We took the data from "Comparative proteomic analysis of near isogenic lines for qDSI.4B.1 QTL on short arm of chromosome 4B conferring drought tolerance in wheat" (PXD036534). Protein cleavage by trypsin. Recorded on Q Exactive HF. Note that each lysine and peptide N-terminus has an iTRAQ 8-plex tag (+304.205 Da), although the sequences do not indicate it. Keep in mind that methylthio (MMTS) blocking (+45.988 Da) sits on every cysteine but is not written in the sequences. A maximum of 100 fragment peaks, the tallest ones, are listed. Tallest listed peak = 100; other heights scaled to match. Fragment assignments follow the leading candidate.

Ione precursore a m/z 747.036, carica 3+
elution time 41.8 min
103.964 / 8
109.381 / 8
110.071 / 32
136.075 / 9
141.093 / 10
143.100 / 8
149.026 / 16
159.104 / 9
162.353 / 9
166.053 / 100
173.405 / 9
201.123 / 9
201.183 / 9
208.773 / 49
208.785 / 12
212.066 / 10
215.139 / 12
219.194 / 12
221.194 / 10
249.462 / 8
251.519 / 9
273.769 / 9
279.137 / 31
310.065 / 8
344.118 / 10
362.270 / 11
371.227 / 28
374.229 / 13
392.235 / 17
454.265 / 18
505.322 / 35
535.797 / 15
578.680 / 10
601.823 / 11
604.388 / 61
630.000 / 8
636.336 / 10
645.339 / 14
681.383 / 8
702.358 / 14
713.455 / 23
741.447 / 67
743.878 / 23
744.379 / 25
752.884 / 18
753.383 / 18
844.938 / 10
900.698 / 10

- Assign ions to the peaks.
  166.05 → y1 +M(ox)
279.14 → y2 +I
392.24 → b1 +S
505.32 → b2 +I
604.39 → b3 +V
741.45 → b4 +H
371.23 → b4^2
601.82 → b8^2
645.34 → b9^2 +S
702.36 → b10^2 +N
752.88 → b11^2 +T
215.14 → y2-64
454.27 → b6-18^2
535.80 → b7-18^2
636.34 → b9-18^2
743.88 → b11-18^2
744.38 → b11-17^2
713.46 → a4
344.12 → internal NND
110.07 → immonium H
136.08 → immonium Y
753.38 → b11^2 M+1

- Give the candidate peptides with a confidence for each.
  SIVHPSYNSNTLNNDIM(ox) (99%)